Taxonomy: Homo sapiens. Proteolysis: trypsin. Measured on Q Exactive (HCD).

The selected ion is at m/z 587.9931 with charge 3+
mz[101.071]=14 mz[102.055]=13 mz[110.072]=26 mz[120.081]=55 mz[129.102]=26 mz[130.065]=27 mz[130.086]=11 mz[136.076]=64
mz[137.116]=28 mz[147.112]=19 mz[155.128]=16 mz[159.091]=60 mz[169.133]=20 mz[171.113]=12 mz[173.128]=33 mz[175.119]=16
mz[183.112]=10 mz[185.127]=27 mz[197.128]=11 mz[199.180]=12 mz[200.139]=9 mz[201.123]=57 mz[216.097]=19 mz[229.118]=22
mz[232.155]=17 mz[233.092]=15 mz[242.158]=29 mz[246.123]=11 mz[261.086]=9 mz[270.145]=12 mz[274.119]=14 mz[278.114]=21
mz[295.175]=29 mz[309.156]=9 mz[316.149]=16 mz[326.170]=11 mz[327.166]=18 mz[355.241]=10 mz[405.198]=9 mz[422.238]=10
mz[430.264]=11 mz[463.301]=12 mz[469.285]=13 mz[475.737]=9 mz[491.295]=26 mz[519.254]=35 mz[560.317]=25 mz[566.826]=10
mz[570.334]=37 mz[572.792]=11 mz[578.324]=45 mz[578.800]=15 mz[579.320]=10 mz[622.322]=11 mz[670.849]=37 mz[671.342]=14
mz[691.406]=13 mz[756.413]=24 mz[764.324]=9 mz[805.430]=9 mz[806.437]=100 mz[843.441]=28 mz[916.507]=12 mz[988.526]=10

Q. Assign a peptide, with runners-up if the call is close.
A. R[Label:13C(6)15N(4)]QPVSLDLSWTNISK[Label:13C(6)15N(2)] - high

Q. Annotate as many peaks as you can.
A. 155.128 y1 +K[Label:13C(6)15N(2)], 242.158 y2 +S, 355.241 y3 +I, 469.285 y4 +N, 570.334 y5 +T, 756.413 y6 +W, 843.441 y7 +S, 295.175 b2 +R[Label:13C(6)15N(4)]Q, 491.295 b4 +PV, 578.324 b5 +S, 691.406 b6 +L, 806.437 b7 +D, 137.116 y1-H2O, 560.317 b5-H2O, 463.301 a4, 316.149 SLD internal, 101.071 Q immonium, 159.091 W immonium

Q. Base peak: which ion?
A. The peak at m/z 806.437 is b7: the first 7 residues (RQPVSLD), charge 1+.

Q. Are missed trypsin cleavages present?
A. No missed cleavages.

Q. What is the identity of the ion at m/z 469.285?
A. Identity of m/z 469.285: y4 - the last 4 residues (NISK), charge 1+.